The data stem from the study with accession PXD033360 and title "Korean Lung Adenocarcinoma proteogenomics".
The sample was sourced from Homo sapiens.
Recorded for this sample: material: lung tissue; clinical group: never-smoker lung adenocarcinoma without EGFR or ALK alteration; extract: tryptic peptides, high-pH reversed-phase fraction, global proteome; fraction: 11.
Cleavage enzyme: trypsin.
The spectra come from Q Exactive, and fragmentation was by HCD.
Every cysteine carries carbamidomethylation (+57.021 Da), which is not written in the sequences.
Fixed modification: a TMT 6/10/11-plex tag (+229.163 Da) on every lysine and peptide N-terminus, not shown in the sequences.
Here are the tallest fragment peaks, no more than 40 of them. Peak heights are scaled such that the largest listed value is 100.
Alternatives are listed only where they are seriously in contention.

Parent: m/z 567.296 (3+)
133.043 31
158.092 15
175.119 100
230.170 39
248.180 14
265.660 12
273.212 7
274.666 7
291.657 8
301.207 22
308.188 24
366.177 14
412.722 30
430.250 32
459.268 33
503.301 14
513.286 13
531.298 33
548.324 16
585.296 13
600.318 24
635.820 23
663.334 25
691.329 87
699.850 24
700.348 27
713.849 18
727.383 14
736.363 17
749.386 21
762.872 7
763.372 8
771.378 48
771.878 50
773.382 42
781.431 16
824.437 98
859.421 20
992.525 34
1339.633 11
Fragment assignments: 175.119 (y1) | 459.268 (y5) | 308.188 (y6^2) | 585.296 (y11^2) | 635.820 (y12^2) | 301.207 (b1) | 430.250 (b2) | 531.298 (b3) | 691.329 (b4) | 859.421 (b6) | 713.849 (b12^2) | 158.092 (y1-NH3) | 727.383 (y7-NH3) | 824.437 (y8-NH3) | 412.722 (y8-NH3^2) | 992.525 (y10-NH3) | 513.286 (b3-H2O) | 273.212 (a1) | 503.301 (a3) | 663.334 (a4) | 133.043 (immonium C(cam)) | 230.170 (whole tag)
Sequence: AETCPAPERGGAVR (confidence 99%)
Theoretical neutral mass: 1698.8674 Da | Explained intensity: 66% | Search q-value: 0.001 | Protein: Unconventional myosin-Ic (MYO1C, O00159) | Residues: 158-171 | Neutral mass: 1698.866 Da